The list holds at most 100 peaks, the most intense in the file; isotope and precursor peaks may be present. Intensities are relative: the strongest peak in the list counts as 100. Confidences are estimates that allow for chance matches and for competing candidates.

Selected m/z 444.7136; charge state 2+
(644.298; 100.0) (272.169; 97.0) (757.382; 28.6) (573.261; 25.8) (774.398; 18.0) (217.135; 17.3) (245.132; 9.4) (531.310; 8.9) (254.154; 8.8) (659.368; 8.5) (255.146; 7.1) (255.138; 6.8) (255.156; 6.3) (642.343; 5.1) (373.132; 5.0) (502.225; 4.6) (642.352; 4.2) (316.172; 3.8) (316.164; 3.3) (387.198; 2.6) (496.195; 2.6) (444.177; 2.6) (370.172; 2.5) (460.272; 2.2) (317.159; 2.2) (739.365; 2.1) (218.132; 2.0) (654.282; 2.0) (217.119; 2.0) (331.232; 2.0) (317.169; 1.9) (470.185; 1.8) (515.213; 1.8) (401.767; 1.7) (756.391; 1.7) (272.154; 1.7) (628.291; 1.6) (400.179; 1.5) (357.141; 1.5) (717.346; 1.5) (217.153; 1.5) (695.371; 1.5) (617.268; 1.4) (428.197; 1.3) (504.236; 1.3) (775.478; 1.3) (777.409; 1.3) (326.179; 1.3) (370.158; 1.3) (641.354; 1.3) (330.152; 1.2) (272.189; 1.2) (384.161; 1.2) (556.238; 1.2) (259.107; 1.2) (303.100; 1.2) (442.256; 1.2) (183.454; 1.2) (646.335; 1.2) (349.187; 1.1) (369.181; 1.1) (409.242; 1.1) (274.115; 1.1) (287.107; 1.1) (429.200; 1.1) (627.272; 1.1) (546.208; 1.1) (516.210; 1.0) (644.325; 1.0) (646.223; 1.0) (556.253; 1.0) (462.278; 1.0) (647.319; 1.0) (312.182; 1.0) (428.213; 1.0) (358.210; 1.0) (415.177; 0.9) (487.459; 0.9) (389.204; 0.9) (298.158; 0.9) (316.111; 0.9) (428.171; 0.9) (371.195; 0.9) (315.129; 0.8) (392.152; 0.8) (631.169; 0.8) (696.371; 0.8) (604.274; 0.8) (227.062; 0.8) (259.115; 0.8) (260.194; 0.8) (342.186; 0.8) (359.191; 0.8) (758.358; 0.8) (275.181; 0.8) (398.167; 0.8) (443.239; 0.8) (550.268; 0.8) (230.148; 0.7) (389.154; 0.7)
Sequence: MLAADDPR
Posterior probability: 0.99
Chemical formula: C36H61N11O13S; Calculated mass: 887.4171 Da; Cleavages seen: 5 of 7; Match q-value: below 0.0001; Source protein: Poly(A) polymerase/tRNA-nucleotidyltransferase (CCNA_00413, A0A0H3C6S6); Residues: 217-224; Organism: Caulobacter vibrioides; Precursor neutral mass: 887.413 Da; Order not fixed by the main ion series: A4-D5, P7-R8
Peak labels: 644.30 (y6), 272.17 (y2), 757.38 (y7), 573.26 (y5), 217.14 (a2), 245.13 (b2), 255.15 (y2-17), 373.13 (int. AADD), 316.17 (b3), 387.20 (y3), 370.17 (y3-17), 739.37 (y7-18), 556.24 (y5-17), 627.27 (y6-17), 298.16 (b3-18)

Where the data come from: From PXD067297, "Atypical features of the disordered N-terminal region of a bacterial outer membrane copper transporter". Sample: Caulobacter vibrioides NA1000. Experimental condition: strain: NA1000; medium: PYE. The peptides come from proteins digested with trypsin. MS/MS acquired on timsTOF Pro.